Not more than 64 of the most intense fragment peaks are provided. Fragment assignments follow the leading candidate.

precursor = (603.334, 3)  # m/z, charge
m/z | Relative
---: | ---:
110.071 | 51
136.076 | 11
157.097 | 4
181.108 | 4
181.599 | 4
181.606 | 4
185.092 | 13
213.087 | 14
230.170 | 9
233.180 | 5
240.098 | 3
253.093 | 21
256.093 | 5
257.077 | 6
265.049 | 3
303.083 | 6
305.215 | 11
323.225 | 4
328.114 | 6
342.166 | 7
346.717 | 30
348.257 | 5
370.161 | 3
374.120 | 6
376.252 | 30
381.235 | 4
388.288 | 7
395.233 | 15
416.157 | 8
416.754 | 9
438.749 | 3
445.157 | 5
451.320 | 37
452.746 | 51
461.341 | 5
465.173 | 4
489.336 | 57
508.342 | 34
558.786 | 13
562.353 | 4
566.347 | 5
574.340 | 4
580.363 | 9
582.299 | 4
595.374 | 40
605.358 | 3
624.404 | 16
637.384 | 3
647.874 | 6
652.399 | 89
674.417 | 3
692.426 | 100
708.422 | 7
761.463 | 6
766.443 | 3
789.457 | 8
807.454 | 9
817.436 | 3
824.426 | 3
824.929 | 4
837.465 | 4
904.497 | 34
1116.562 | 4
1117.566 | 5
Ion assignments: 110.071 H immonium, 136.076 Y immonium, 157.097 internal PS-CO, 185.092 internal PS, 213.087 internal DP, 253.093 internal HD, 305.215 tag ion, 328.114 internal DPD, 346.717 y4++, 348.257 a1+, 376.252 b1+, 395.233 b4++, 416.157 internal YHD, 451.320 y1+, 452.746 b5++, 461.341 a2+, 465.173 internal HDPD, 489.336 b2+, 508.342 y2+, 558.786 b7++, 595.374 y3+, 624.404 a3+, 652.399 b3+, 674.417 y4-H2O+, 692.426 y4+, 761.463 a4+, 789.457 b4+, 807.454 y5+, 904.497 precursor++, 1116.562 b7+, 1117.566 b7+ isotope
Match: (tmtpro)-ALYHDPDPSGK(tmtpro)
Conf.: 99%
Modifications: a TMTpro tag on the N-terminus and a TMTpro tag on K11; Chemical formula: C69[13C]14H128N16[15N]4O24; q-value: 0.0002; From protein: Transportin-3 (Tnpo3, Q6P2B1); Taxon: Mus musculus; Precursor neutral mass: 1806.980 Da; Peptide ends: one end was not made by the enzyme; Residues the ladder does not order: none

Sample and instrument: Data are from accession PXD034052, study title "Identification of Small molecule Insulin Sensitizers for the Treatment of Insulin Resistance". The analysed material came from Mus musculus. Sample details: multiplex: pooled TMTpro-16plex channels of mixed experimental conditions. Peptides were generated by digestion with trypsin. Fragment spectra were generated by HCD and measured on Orbitrap Eclipse.